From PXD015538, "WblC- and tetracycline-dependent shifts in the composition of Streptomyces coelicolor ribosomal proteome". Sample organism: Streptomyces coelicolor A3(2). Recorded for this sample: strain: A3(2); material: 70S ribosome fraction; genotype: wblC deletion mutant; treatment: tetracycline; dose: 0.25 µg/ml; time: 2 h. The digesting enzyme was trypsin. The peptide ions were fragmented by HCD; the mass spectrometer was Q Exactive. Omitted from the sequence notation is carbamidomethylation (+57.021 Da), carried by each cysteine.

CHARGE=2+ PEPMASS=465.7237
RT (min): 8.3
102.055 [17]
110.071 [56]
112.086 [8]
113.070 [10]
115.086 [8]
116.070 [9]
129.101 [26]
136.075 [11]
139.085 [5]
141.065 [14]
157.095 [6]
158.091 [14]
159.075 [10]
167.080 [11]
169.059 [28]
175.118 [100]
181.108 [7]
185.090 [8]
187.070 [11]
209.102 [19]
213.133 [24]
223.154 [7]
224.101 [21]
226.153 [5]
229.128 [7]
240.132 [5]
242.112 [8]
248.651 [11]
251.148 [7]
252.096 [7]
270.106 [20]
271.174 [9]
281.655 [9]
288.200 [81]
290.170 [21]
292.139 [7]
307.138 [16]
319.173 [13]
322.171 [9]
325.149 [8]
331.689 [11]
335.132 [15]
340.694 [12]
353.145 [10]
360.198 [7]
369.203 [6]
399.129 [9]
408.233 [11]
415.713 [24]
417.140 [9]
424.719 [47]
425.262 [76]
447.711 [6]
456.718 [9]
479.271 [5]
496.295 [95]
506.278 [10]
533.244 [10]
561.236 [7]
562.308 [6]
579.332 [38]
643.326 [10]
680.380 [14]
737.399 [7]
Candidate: EGTM(ox)AHLR (near certain)
PTMs: oxidation on M4; Calculated mass: 929.4389 Da; Precursor mass error: -6.5 ppm; Intensity explained: 63%; Cleavages seen: 6 of 7; Source protein: Large ribosomal subunit protein uL2 (rplB, Q9L0D7); Neutral mass: 929.433 Da
Fragment matches:
y1 +R	175.118
y2 +L	288.200
y3 +H	425.262
y4 +A	496.295
y4++	248.651
y5 +M(ox)	643.326
y5++	322.171
b2 +EG	187.070
y1-NH3	158.091
y2-NH3	271.174
y3-NH3	408.233
y4-NH3	479.271
y5-CH4SO	579.332
y5-CH4SO++	290.170
y6-CH4SO	680.380
y7-CH4SO	737.399
b2-H2O	169.059
b3-H2O	270.106
b4-H2O	417.140
a1	102.055
a2	159.075
precursor-H2O++	456.718
int(AH-CO)	181.108
int(AH)	209.102
int(HL-CO)	223.154
int(HL)	251.148
imm H	110.071
imm R-NH3	112.086